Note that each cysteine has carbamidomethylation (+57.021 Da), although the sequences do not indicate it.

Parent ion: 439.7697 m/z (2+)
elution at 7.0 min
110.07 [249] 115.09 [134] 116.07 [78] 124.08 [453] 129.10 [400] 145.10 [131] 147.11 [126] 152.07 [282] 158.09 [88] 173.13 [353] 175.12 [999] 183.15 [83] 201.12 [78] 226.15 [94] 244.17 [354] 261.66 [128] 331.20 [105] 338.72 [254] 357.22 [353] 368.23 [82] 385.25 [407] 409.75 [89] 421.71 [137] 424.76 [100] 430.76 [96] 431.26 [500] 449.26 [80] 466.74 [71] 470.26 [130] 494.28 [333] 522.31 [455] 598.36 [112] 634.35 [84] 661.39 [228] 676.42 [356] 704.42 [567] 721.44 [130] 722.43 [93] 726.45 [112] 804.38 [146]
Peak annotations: 175.12 is y1+ +R, 385.25 is y3+ +PL, 522.31 is y4+ +H, 261.66 is y4++, 201.12 is b2+ +SL, 357.22 is b3+ +R, 494.28 is b4+ +H, 704.42 is b6+ +PL, 158.09 is y1-NH3+, 368.23 is y3-NH3+, 661.39 is y5-NH3+, 331.20 is y5-NH3++, 173.13 is a2+, 676.42 is a6+, 430.76 is prec-H2O++, 431.26 is prec-NH3++, 110.07 is imm(H)
Ranked matches:
- SLRHPLR | 0.95
Modifications: none
Precursor error: +0.3 ppm
Share of listed intensity explained: 59%
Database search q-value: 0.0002
From protein: Plakophilin-2 (PKP2, Q99959)

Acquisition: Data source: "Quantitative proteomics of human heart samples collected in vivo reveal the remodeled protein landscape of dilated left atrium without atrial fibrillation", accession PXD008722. This one is from Homo sapiens. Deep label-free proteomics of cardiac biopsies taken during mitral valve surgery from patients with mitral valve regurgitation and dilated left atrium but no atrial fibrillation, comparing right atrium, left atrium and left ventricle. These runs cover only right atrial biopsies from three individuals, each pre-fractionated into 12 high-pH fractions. Sample conditions: material: right atrium biopsy; clinical group: mitral valve regurgitation; fraction: 3. The sample was digested using trypsin. Data were collected with HCD fragmentation on Q Exactive.